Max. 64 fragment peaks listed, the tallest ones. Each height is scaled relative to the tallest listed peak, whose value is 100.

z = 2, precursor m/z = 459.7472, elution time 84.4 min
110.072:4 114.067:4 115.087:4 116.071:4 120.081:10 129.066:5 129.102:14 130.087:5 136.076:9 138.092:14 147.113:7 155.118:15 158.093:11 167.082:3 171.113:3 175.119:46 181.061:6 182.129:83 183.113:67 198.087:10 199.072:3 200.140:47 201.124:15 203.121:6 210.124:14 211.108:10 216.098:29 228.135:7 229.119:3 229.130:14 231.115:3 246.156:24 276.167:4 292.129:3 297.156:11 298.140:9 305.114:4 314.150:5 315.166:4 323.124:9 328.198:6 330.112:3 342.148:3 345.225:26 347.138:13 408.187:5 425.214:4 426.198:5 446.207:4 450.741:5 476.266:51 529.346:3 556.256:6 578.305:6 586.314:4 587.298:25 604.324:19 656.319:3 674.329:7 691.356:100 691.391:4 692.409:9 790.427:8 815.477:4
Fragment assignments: 158.09 (y1-NH3+) | 171.11 (internal VA) | 175.12 (y1+) | 198.09 (internal SQ-H2O) | 200.14 (a2+) | 203.12 (internal MV-CO) | 210.12 (b2-H2O+) | 211.11 (b2-NH3+) | 216.10 (internal SQ) | 228.14 (b2+) | 229.13 (y2-NH3+) | 231.12 (internal MV) | 246.16 (y2+) | 297.16 (b3-H2O+) | 298.14 (b3-NH3+) | 315.17 (b3+) | 328.20 (y3-NH3+) | 345.23 (y3+) | 347.14 (internal SQM) | 425.21 (b4-H2O+) | 426.20 (b4-NH3+) | 446.21 (internal VSQM) | 450.74 (parent-H2O++) | 476.27 (y4+) | 556.26 (b5-H2O+) | 587.30 (y5-NH3+) | 604.32 (y5+) | 674.33 (y6-NH3+) | 691.36 (y6+) | 790.43 (y7+)
Peptide matches:
  QVSQMVAR (very high)
Modifications: none
Precursor error: +5.0 ppm
Bond coverage: 7 of 7
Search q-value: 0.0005
Protein match: Carbonyl reductase [NADPH] 2 (Cbr2, P08074)
Species: Mus musculus
Measured neutral mass: 917.480 Da
Termini: one end was not made by the enzyme
Stretches of unproven order: none

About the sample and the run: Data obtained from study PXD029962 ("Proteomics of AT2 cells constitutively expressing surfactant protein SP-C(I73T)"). The sample is from Mus musculus. Conditions of this sample: strain: C57BL/6J; material: isolated lung alveolar type 2 cells; genotype: wild type (WT/CreERT). The peptides come from proteins digested with trypsin. The mass spectrometer used was Q Exactive HF, with HCD as the fragmentation method.